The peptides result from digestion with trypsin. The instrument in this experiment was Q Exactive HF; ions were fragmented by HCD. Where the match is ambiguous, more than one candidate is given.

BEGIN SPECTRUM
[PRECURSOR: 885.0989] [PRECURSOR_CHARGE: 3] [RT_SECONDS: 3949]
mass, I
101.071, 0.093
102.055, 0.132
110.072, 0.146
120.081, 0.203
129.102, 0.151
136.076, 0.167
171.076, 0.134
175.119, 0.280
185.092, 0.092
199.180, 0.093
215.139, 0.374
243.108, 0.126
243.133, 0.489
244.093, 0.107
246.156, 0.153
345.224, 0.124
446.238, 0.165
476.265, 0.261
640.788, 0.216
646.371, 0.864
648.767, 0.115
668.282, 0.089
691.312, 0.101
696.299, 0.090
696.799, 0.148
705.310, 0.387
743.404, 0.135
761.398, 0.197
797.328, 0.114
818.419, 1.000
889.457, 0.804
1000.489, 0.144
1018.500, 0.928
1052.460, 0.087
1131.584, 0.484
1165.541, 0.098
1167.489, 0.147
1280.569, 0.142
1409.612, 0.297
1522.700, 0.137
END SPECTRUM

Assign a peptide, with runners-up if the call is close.
IENQQGMHNLDEIIEAGDGIMVAR [99%]

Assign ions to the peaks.
imm. Q = 101.07; imm. E = 102.06; imm. H = 110.07; y1 = 175.12; a2 = 215.14; int NQ = 243.11; b2 = 243.13; int EN = 244.09; y2 = 246.16; y3 = 345.22; y4 = 476.27; b11^2+ = 640.79; y6 = 646.37; b12-H2O^2+ = 696.30; b12-NH3^2+ = 696.80; b12^2+ = 705.31; y7 = 761.40; y8 = 818.42; y9 = 889.46; y10-H2O = 1000.49; y10 = 1018.50; b9 = 1052.46; y11 = 1131.58; b10 = 1165.54; b11 = 1280.57; b12 = 1409.61; b13 = 1522.70

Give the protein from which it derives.
Pyruvate kinase (Pyk, O62619), residues 274 to 297.

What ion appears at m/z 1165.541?
m/z 1165.541 is assigned as b10, that is, the first 10 residues (IENQQGMHNL), charge 1+.

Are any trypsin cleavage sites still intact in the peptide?
There are none.

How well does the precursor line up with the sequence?
Since the calculated m/z is 885.0951, the error works out to +4.3 ppm.